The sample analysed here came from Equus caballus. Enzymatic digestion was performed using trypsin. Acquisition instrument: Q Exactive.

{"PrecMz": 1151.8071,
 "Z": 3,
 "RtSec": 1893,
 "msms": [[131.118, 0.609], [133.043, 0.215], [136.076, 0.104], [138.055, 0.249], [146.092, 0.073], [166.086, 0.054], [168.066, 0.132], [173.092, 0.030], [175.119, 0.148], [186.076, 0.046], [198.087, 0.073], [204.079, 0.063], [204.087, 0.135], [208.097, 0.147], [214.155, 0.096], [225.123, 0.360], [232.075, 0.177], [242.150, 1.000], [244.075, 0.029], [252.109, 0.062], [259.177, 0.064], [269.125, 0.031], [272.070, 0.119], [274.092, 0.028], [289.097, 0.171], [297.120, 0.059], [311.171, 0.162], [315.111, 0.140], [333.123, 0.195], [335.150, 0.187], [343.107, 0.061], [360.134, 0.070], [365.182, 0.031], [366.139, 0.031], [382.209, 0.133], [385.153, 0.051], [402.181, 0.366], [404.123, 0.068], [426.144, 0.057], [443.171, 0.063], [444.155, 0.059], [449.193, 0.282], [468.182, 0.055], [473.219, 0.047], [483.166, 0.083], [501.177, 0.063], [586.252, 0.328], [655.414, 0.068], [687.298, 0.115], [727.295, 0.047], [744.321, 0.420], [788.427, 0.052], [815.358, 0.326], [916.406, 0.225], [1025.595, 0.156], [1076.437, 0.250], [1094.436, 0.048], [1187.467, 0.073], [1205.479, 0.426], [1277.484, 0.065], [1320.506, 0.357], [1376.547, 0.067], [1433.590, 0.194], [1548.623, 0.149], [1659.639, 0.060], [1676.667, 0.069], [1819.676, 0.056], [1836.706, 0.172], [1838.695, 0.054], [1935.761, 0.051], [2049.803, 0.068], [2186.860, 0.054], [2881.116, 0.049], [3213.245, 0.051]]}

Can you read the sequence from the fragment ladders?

Neutral precursor mass: 3452.399 Da, from m/z 1151.8071 at charge 3+.

y series, read from the C-terminus, starting from water plus a proton (19.018):
y1 175.119: +156.101 = R
y2 335.150: +160.031 = C(+57.02)
y3 449.193: +114.043 = N
y4 586.252: +137.059 = H
y5 687.298: +101.046 = T
y6 744.321: +57.023 = G
y7 815.358: +71.037 = A
y8 916.406: +101.048 = T
y9 1076.437: +160.031 = C(+57.02)
y10 1205.479: +129.042 = E
y11 1320.506: +115.027 = D
y12 1433.590: +113.084 = L/I
y13 1548.623: +115.033 = D
y14 1676.667: +128.044 = Q
y15 1836.706: +160.039 = C(+57.02)
y16 1935.761: +99.055 = V
y17 2049.803: +114.042 = N
y18 2186.860: +137.057 = H
Last y -> MH+ (whole peptide): 1266.55 = a gap, left open

The b ions, taken from the N-terminus, build up from a proton (1.007):
b2 242.150: +241.143 = maybe L/I + Q; order not shown
b3 402.181: +160.031 = C(+57.02)
b4 473.219: +71.038 = A

Across the two ladders, b 473.219 to the complement of y 2186.860: 794.34 = a gap, left open

Combined: <241.143>C[Carbamidomethyl]A<794.34>HNVC[Carbamidomethyl]QDLDEC[Carbamidomethyl]TAGTHNC[Carbamidomethyl]R. These steps give only the mass of each gap. L is written for L/I.

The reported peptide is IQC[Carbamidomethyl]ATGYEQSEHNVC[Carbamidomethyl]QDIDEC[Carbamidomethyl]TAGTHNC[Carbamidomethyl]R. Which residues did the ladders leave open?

IQ accounts for the 241.143 gap (calc. 241.143).
TGYEQSE accounts for the 794.34 gap (calc. 794.308).
Its calculated mass is 3452.387 Da, and the precursor gives 3452.399.

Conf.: secure
Matched peaks: 133.043 immonium C(cam) | 136.076 immonium Y | 173.092 internal AT | 175.119 y1 | 204.079 internal C[Carbamidomethyl]A-CO | 214.155 a2 | 225.123 b2-NH3 | 232.075 internal C[Carbamidomethyl]A | 242.150 b2 | 252.109 internal HN | 289.097 internal QC[Carbamidomethyl] | 315.111 internal C[Carbamidomethyl]AT-H2O | 333.123 internal C[Carbamidomethyl]AT | 335.150 y2 | 360.134 internal QC[Carbamidomethyl]A | 385.153 b3-NH3 | 402.181 b3 | 404.123 internal C[Carbamidomethyl]QD | 449.193 y3 | 468.182 internal SEHN | 473.219 b4 | 586.252 y4 | 687.298 y5 | 727.295 y6-NH3 | 744.321 y6 | 815.358 y7 | 916.406 y8 | 1076.437 y9 | 1187.467 y10-H2O | 1205.479 y10 | 1320.506 y11 | 1433.590 y12 | 1548.623 y13 | 1659.639 y14-NH3 | 1676.667 y14 | 1819.676 y15-NH3 | 1836.706 y15 | 1935.761 y16 | 2049.803 y17 | 2186.860 y18